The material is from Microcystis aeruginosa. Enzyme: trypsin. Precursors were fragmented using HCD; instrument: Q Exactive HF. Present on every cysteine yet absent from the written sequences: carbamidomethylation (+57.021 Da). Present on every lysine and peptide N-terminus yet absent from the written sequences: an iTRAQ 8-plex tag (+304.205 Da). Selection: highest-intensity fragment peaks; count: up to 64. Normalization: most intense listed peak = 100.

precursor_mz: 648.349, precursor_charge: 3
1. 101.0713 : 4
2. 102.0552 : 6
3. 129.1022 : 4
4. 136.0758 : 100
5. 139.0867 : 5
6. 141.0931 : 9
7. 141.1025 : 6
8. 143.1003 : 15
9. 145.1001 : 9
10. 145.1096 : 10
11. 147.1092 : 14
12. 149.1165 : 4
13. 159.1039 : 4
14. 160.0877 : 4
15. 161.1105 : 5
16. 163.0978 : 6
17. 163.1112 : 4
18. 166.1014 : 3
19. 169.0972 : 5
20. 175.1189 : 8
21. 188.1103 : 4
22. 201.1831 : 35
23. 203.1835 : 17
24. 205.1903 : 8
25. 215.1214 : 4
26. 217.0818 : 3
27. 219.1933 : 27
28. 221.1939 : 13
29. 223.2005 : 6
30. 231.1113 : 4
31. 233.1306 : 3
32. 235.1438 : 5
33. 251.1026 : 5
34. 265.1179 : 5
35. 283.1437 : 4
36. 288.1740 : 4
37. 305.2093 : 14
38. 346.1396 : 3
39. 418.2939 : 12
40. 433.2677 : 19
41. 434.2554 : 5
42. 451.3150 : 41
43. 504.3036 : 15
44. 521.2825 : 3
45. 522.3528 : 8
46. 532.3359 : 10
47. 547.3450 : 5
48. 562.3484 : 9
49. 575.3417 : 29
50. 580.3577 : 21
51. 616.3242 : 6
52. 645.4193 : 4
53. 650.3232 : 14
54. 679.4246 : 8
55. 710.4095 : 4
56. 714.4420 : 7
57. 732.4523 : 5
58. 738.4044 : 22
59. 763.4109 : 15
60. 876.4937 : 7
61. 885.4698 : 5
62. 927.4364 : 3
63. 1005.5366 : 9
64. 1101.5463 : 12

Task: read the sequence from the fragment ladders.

The precursor ion at m/z 648.349 carries charge 3+, so its neutral mass is 1942.025 Da.

Take water plus a proton (19.018) as the start and read the y series from the C-terminus:
y1 451.3150: +432.2972 = K(+304.21)
y2 580.3577: +129.0427 = E
y3 679.4246: +99.0669 = V
From the last y ion to the whole peptide (MH+): 1263.61 = a gap (residues unknown)

b series read N-terminus first; origin at a proton (1.007):
b1 433.2677: +432.2604 = Q with the terminal +304.21
b2 504.3036: +71.0359 = A
b3 575.3417: +71.0381 = A
b4 738.4044: +163.0627 = Y
b5 885.4698: +147.0654 = F
b7 1101.5463: +216.0765 = tentatively D + T, or E + S, order unknown

From b 1101.5463, y 679.4246 and the neutral mass: 163.07 = Y

That gives QAAYF<216.0765>YVEK; these steps do not settle the rest.

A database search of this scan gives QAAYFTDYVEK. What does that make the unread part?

216.0765: TD, 216.075 by calculation
The peptide's calculated mass is 1942.030 Da.

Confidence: firm
Fragment annotation: 101.0713 imm(Q); 102.0552 imm(E); 136.0758 imm(Y); 217.0818 int TD; 305.2093 cleaved tag; 433.2677 b1; 451.3150 y1; 504.3036 b2; 547.3450 a3; 562.3484 y2-H2O; 575.3417 b3; 580.3577 y2; 679.4246 y3; 710.4095 a4; 738.4044 b4; 885.4698 b5; 1101.5463 b7